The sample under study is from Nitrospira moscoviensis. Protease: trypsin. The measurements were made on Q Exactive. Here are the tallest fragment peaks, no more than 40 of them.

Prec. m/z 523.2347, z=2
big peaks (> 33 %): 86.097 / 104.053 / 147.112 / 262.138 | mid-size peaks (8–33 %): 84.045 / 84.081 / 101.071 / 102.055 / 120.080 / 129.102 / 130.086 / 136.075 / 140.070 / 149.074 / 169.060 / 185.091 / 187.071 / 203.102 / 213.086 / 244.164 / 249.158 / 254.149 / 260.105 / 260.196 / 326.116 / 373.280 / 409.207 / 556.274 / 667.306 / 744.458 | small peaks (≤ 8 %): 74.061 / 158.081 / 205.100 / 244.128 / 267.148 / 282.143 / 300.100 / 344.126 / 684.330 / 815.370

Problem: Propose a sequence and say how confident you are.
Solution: {"ETMQFFDK": "99%"}

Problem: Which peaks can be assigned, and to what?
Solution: immonium T (74.061), immonium E-H2O (84.045), immonium K-NH3 (84.081), immonium Q (101.071), a1 (102.055), immonium M (104.053), immonium F (120.080), y1-H2O (129.102), y1-NH3 (130.086), y1 (147.112), a2 (203.102), b2-H2O (213.086), y2-H2O (244.128), internal-MQ (260.105), y2 (262.138), b3-H2O (344.126), y3 (409.207), y4 (556.274), y5-NH3 (667.306), y5 (684.330), y6 (815.370)

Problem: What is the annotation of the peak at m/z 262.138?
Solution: m/z 262.138, ion y2, the last 2 residues (DK), charge 1+.

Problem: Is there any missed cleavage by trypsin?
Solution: Zero.

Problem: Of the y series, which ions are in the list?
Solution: y1, y2, y3, y4, y5 and y6.

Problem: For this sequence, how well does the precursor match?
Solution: m/z calculated: 523.2366. Resulting error: -3.6 ppm.